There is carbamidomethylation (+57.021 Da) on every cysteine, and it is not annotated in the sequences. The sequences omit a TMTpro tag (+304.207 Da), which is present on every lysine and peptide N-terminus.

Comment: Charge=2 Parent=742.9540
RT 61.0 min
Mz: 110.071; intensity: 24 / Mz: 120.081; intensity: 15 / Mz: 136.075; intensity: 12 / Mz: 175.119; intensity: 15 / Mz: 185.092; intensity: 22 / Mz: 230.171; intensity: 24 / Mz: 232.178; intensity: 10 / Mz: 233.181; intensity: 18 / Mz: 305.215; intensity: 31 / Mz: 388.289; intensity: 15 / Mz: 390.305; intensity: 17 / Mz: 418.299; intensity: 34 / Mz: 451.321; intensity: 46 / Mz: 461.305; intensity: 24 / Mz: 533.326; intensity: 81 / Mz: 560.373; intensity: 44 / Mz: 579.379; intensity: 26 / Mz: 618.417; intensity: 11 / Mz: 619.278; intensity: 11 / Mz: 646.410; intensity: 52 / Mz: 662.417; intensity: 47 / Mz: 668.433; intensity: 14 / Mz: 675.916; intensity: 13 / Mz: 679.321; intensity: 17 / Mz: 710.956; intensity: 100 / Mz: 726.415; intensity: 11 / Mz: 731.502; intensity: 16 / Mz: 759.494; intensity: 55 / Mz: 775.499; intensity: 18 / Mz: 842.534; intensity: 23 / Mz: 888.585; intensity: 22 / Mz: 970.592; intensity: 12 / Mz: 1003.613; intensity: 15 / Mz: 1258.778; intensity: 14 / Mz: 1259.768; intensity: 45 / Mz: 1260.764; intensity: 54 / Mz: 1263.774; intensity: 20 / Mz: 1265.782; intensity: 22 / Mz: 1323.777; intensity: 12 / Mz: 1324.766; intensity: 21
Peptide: LDLLM(ox)QK
Assignment confidence: 0.99
Modifications: oxidation on M5; Monoisotopic mass: 1483.8929 Da; Intensity explained: 57%; Cleavages seen: 6 of 6; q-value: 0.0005; From protein: ATP-dependent RNA helicase DDX24 (DDX24, Q9GZR7); Taxon: Homo sapiens
Assignments: 710.956 (p-CH4SO²⁺), 533.326 (b2), 759.494 (b4), 646.410 (b3), 662.417 (y3-CH4SO), 451.321 (y1), 418.299 (b1), 305.215 (intact tag), 579.379 (y2), 842.534 (b5-CH4SO), 888.585 (y5-CH4SO), 775.499 (y4-CH4SO), 390.305 (a1), 731.502 (a4), 1003.613 (y6-CH4SO), 970.592 (b6-CH4SO), 618.417 (a3), 726.415 (y3)

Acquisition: The sample was obtained from Homo sapiens. Sample details: material: cells. Protein digestion was performed with trypsin. Which fragmentation method? HCD.